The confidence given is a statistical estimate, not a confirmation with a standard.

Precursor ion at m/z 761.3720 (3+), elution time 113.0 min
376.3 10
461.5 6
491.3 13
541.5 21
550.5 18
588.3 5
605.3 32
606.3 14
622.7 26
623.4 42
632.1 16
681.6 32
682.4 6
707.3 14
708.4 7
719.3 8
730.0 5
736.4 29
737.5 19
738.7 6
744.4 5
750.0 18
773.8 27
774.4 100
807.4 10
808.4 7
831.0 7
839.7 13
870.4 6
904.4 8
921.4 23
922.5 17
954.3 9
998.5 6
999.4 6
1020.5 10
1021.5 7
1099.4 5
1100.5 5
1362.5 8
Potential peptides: {"[TMT6plex]-C[Carbamidomethyl]M[Oxidation]AVYQTYVNAMNDK[TMT6plex]": "secure"}
Modifications: a TMT 6/10/11-plex tag on the N-terminus, carbamidomethylation on C1, oxidation on M2 and a TMT 6/10/11-plex tag on K15 | Calculated monoisotopic mass: 2281.0947 Da | Error: -0.2 ppm | Bonds covered: 11 of 14 | From protein: Cleavage and polyadenylation specificity factor subunit 3 (CPSF3, Q9UKF6) | Precursor neutral mass: 2281.094 Da
Assigned peaks: 605.3 y_3, 681.6 b_9(2+), 736.4 y_4, 773.8 b_11(2+), 622.7 b_8-18(2+), 921.4 y_6, 541.5 b_7-18(2+), 550.5 b_7(2+), 922.5 y_6 isotope, 632.1 b_8(2+), 606.3 y_3 isotope, 707.3 b_4, 491.3 y_2, 839.7 b_12(2+), 376.3 y_1, 1020.5 y_7, 807.4 y_5, 954.3 b_14(2+), 719.3 y_4-17, 904.4 y_6-17, 708.4 b_4 isotope, 1021.5 y_7 isotope, 998.5 b_6, 461.5 y_6(2+), 870.4 b_5, 1099.4 b_7, 588.3 y_3-17

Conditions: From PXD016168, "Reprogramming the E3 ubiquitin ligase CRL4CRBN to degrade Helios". Taxon: Homo sapiens. Experimental condition: run type: fraction series; strain: Jurkat; material: cells; health: T-cell acute lymphoblastic leukemia cell line; time: 4 hours; tmt channels: vehicle (DMSO) x3, ALV1 1 µM, ALV2 1 µM; fraction: 6. Digestion enzyme: trypsin. Fragment spectra were generated by CID and measured on Orbitrap Fusion Lumos. MS2 resolution: low (0.5 m/z tolerance).